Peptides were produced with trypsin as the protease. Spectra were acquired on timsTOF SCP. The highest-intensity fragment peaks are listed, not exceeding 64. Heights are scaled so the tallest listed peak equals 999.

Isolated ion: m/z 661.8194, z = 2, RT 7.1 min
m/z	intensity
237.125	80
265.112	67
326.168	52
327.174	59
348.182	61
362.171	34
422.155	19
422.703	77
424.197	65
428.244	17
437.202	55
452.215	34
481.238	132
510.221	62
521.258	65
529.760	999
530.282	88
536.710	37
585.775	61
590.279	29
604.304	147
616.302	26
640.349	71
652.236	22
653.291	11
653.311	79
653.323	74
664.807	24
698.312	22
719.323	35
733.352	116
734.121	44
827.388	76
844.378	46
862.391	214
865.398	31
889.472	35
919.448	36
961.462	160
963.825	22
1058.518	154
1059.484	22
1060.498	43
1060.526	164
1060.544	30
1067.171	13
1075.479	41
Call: YTPVEEKEN[Deamidated]GR [0.75]
Measured neutral mass: 1321.624 Da
Peaks accounted for: a2 at 237.125; b3 at 362.171; y8²⁺ at 481.238; y9²⁺ at 529.760; b5 at 590.279; y5 at 604.304; precursor-NH3²⁺ at 653.311; b6 at 719.323; y6 at 733.352; y7-H2O at 844.378; y7 at 862.391; y8 at 961.462; y9 at 1058.518